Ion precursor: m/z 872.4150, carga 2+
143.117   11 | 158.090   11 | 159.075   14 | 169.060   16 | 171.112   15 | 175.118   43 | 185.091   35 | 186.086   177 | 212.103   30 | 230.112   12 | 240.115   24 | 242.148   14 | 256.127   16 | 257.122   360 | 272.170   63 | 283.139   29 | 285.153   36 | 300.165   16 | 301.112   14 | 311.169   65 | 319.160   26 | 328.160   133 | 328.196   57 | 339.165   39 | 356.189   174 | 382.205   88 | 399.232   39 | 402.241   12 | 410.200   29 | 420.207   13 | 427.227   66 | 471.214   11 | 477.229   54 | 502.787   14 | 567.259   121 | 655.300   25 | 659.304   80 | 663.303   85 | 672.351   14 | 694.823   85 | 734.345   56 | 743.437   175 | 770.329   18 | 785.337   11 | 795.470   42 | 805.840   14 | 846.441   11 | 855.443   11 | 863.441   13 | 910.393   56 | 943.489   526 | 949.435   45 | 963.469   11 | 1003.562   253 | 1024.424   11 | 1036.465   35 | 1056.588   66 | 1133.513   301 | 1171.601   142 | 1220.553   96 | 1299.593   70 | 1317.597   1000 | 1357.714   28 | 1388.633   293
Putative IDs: {"ANAVAPSPSGSAAWGTGDK": "confident"}
PTMs: none; Formula: C74H114N22O27; Mass error: -4.0 ppm; Share of listed intensity explained: 65%; Bonds covered: 13 of 18; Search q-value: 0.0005; From protein: KOW domain-containing protein (AN1_LOCUS21234, A0A654FY51); Organism: Arabidopsis thaliana
Annotated peaks: 319.160 = y3 | 420.207 = y4 | 477.229 = y5 | 663.303 = y6 | 734.345 = y7 | 949.435 = y10 | 1036.465 = y11 | 1133.513 = y12 | 567.259 = y12++ | 1220.553 = y13 | 1317.597 = y14 | 659.304 = y14++ | 1388.633 = y15 | 694.823 = y15++ | 186.086 = b2 | 257.122 = b3 | 356.189 = b4 | 427.227 = b5 | 1299.593 = y14-H2O | 169.060 = b2-NH3 | 339.165 = b4-NH3 | 410.200 = b5-NH3 | 158.090 = a2 | 328.196 = a4 | 399.232 = a5 | 143.117 = internal AV-CO | 159.075 = internal SA | 171.112 = internal AV | 185.091 = internal PS | 212.103 = internal SAA-H2O | 230.112 = internal SAA | 242.148 = internal AVA | 256.127 = internal APS | 285.153 = internal NAV | 471.214 = internal PSGSAA

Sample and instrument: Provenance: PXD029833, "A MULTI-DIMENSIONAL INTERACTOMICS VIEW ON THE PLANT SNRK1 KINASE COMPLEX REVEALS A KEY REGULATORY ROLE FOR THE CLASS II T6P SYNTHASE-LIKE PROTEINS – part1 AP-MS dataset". The sample was taken from Arabidopsis thaliana. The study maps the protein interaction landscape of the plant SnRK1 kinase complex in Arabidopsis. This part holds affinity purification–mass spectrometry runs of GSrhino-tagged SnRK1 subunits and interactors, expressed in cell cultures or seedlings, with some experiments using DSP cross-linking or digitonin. Peptides were produced with trypsin as the protease.